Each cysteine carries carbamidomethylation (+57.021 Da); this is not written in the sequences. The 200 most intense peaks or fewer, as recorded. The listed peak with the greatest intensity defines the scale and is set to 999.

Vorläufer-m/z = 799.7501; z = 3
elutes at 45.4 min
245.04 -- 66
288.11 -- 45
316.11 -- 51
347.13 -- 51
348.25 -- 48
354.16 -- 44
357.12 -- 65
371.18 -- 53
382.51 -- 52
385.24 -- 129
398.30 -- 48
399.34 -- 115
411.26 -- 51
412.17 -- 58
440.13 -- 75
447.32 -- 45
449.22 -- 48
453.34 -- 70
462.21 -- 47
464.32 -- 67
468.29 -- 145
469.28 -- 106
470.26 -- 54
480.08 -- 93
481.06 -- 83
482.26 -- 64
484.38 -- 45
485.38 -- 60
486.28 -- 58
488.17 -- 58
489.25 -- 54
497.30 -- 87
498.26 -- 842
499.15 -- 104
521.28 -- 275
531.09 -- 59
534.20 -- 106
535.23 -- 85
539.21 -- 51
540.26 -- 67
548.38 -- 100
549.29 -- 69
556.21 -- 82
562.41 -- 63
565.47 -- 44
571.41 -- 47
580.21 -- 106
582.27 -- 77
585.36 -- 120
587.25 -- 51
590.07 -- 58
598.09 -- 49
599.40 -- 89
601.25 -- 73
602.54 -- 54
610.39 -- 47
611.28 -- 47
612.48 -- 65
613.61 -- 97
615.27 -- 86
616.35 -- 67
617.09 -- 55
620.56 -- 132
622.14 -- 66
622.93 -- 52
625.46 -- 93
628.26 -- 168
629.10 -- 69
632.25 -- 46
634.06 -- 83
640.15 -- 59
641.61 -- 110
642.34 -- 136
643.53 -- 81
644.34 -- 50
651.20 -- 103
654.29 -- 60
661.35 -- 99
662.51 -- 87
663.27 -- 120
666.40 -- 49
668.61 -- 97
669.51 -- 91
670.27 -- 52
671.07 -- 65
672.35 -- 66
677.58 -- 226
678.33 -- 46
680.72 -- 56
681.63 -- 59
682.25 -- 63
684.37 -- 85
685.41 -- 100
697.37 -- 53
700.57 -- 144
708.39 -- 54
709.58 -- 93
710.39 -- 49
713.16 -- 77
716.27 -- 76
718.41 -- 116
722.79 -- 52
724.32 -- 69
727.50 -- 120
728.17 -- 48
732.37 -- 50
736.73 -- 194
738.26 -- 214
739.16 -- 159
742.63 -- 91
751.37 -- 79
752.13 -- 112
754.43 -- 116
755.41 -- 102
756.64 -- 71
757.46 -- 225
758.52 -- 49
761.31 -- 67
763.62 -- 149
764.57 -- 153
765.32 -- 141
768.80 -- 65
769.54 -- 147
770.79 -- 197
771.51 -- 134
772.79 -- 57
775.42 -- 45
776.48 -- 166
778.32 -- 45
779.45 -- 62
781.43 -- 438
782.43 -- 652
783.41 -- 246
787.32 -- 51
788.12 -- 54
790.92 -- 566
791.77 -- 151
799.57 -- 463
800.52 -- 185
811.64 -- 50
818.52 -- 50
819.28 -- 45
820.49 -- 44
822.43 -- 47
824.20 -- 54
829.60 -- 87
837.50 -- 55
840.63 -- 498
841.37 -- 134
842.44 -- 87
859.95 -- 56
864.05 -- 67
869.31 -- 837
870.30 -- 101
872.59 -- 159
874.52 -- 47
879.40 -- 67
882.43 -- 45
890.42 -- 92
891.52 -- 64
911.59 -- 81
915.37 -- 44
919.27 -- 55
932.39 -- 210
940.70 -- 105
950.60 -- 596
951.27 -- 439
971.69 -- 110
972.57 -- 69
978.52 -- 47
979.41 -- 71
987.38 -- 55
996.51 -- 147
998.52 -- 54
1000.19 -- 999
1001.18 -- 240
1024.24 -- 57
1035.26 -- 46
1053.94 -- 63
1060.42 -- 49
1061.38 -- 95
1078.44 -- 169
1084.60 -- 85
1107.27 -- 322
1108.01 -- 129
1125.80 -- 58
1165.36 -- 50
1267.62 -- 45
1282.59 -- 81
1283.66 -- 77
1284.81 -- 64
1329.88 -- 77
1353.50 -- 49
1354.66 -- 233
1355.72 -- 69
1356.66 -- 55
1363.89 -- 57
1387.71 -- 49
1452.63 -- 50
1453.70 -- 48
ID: ALN[Deamidated]VVYGPPRPGDVAGAYTVSHR, probability 0.75
Neutral mass: 2396.228 Da
Fragment assignments: 1000.19 = y19(2+) or b20(2+); 498.26 = y4 or b5; 869.31 = y17(2+); 950.60 = y18(2+) or b19(2+); 840.63 = y16(2+); 1107.27 = y21(2+); 718.41 = b7; 754.43 = b15(2+); 399.34 = y3 or b4; 661.35 = b6; 890.42 = y8; 599.40 = y5; 891.52 = y8 13C

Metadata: The sample comes from Cutibacterium granulosum DSM 20700. The digesting enzyme was trypsin. Spectra from Orbitrap Fusion Lumos, fragmentation method CID. The fragment scans are low resolution (about ±0.5 m/z).